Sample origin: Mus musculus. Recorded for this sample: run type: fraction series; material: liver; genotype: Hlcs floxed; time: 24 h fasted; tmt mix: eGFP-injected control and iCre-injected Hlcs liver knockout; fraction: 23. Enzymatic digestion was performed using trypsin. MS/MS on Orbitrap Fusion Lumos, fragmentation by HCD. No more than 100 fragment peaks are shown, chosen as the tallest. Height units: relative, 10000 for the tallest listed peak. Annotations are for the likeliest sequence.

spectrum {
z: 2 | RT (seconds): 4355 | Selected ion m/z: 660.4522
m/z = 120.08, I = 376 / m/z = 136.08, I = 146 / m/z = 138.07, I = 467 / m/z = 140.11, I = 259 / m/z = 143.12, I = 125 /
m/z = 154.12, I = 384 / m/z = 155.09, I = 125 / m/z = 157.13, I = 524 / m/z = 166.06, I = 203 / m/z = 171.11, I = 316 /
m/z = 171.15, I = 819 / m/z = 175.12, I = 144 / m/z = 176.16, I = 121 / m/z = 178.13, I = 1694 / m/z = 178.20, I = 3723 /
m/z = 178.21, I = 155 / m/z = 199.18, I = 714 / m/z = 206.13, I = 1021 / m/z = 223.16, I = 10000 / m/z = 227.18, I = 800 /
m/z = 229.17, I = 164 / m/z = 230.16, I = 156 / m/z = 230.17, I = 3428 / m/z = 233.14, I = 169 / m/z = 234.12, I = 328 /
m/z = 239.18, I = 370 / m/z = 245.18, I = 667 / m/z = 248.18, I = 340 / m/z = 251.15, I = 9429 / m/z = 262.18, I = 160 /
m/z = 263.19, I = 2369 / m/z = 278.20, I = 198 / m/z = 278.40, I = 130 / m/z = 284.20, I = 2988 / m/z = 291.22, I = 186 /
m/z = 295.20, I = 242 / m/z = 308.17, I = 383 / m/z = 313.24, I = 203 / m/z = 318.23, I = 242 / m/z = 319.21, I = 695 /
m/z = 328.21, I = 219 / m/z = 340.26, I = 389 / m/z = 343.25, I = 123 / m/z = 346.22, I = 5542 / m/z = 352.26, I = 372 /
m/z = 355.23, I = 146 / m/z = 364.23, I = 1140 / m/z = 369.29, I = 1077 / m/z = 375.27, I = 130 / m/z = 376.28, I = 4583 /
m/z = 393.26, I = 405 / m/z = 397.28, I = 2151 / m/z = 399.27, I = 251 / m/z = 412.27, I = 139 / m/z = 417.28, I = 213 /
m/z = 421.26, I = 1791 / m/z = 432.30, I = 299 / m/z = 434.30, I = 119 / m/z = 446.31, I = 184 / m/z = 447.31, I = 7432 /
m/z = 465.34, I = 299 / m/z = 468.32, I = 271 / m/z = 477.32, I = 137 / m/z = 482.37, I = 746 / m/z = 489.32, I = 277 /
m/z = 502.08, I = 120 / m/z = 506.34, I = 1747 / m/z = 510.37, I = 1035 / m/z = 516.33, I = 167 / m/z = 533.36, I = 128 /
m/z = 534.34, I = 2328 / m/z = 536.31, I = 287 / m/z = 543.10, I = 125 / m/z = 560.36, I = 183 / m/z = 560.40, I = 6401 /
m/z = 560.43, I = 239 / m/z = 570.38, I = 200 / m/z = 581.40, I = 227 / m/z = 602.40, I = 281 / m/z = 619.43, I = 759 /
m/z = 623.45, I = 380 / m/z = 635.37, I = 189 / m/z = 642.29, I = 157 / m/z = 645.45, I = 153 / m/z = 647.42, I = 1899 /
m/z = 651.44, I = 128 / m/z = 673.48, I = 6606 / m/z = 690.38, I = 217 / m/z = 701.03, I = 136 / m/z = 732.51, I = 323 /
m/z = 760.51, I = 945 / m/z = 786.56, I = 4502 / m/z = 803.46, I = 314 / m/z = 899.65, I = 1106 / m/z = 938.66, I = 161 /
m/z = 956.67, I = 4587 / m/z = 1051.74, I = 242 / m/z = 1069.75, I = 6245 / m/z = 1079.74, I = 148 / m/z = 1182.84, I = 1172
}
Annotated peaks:
376.28	y1+ +K(tmt)
447.31	y2+ +A
560.40	y3+ +I
673.48	y4+ +L
786.56	y5+ +L
899.65	y6+ +L
956.67	y7+ +G
1069.75	y8+ +L
1182.84	y9+ +L
251.15	b2+ +HL
364.23	b3+ +L
421.26	b4+ +G
534.34	b5+ +L
647.42	b6+ +L
760.51	b7+ +L
233.14	b2-H2O+
346.22	b3-H2O+
516.33	b5-H2O+
223.16	a2+
393.26	a4+
506.34	a5+
619.43	a6+
732.51	a7+
651.44	p-H2O++
143.12	int LG-CO
171.11	int LG
199.18	int LL-CO
227.18	int LL
284.20	int LLG
340.26	int LLL
397.28	int LLGL
230.17	intact tag
Sequence: HLLGLLLIAK(tmt)
Probability: 0.99
Mods: a TMT 6/10/11-plex tag on K10 | Formula: C61[13C]4H115N14[15N]O13 | Theoretical neutral mass: 1318.8903 Da | Error: -0.4 ppm | Share of listed intensity explained: 77% | Backbone bonds with an ion: 9 of 9 | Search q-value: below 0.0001 | From protein: Peroxisomal carnitine O-octanoyltransferase (Crot, Q9DC50) | Residues: 506-515 | Species: Mus musculus | Residues the ladder does not order: none